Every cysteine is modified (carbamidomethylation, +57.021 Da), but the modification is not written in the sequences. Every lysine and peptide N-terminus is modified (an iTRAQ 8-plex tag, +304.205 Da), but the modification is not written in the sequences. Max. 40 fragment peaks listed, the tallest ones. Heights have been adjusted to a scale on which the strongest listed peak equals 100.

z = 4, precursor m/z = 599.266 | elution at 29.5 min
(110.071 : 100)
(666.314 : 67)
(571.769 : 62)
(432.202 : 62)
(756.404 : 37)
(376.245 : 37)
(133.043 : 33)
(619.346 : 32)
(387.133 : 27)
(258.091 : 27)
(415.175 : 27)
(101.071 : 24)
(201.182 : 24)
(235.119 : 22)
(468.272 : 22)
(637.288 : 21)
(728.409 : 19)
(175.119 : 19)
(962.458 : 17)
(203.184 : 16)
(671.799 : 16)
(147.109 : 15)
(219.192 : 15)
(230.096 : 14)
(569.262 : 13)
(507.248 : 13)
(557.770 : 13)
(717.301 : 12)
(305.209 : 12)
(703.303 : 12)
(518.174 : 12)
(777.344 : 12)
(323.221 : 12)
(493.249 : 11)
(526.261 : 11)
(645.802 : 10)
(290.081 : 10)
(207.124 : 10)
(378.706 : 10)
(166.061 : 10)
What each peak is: 175.119 y1, 432.202 y3, 569.262 y4, 666.314 y5, 777.344 y6, 376.245 b1, 619.346 b3, 756.404 b4, 378.706 b4^2, 507.248 b6^2, 571.769 b7^2, 637.288 b8^2, 717.301 b9^2, 415.175 y3-17, 728.409 a4, 207.124 int HP-28, 230.096 int PC-28, 235.119 int HP, 258.091 int PC, 290.081 int CE, 387.133 int PCE, 518.174 int PCEM, 110.071 imm(H), 133.043 imm(C(cam)), 305.209 whole tag
Candidates, best first: {"AWGHPCEMCP[Oxidation]AQ[Ammonia-loss]PHPCR": "unlikely, 35%"}

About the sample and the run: The sample originates from Capra hircus. Digestion of the proteins employed trypsin. Measured on Q Exactive HF.